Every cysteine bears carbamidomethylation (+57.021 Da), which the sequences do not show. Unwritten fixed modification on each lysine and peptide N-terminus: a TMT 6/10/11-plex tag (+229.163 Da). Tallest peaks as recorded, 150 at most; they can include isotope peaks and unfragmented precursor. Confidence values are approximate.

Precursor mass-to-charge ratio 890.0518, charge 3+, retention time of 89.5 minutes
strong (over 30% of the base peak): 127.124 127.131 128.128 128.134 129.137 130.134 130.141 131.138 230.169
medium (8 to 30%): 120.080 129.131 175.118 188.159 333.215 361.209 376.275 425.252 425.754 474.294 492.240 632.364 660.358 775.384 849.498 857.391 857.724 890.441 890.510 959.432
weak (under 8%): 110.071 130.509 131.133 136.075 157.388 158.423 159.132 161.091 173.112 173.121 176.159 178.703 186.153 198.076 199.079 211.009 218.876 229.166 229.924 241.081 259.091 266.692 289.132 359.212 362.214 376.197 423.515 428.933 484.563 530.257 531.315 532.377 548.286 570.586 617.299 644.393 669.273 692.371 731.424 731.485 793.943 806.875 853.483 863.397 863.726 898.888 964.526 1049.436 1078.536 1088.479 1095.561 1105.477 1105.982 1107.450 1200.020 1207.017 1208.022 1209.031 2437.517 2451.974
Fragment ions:
y1: 376.275
y2: 532.377
y2++: 266.692
y5: 849.498
y5++: 425.252
y6: 964.526
y7: 1095.561
y7++: 548.286
b1: 361.209
b2: 474.294
b3: 531.315
b4: 660.358
b5: 775.384
y3-NH3: 644.393
y4-NH3: 731.424
y7-NH3: 1078.536
y17-H3PO4++: 1105.477
b7-H3PO4: 959.432
b8-H3PO4: 1088.479
a1: 333.215
a4: 632.364
p-H3PO4+++: 857.391
cleaved tag: 230.169
reporter: 127.124
reporter: 127.131
reporter: 128.128
reporter: 128.134
reporter: 129.131
reporter: 129.137
reporter: 130.134
reporter: 130.141
reporter: 131.133
reporter: 131.138
b1 13C: 362.214
y5++ 13C: 425.754
p-H3PO4+++ 13C: 857.724
y17-H3PO4++ 13C: 1105.982
Rank 1: MLGEDS(ph)DEEEEMDTSERK
Estimated probability: 0.99
Mods: phosphorylation on S6
Chemical formula: C98[13C]8H173N24[15N]2O47PS2
Bonds covered: 10 of 17
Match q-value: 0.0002
Neutral mass: 2667.134 Da

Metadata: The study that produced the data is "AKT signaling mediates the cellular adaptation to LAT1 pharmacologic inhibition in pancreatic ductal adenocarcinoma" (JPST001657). The analysed material came from Homo sapiens. The study asks how pancreatic cancer cells adapt to pharmacologic inhibition of the amino acid transporter LAT1. MIA PaCa-2 cells were treated with the LAT1 inhibitor JPH203, and a second experiment combined it with the AKT inhibitor MK-2206. Each experiment is one TMT-multiplexed set: the phosphoproteomics set was enriched by IMAC and run as several fractions, and the combination set was run as two runs. Recorded for this sample: strain: MIA PaCa-2; material: cells. Protein cleavage by trypsin. Instrument | Q Exactive.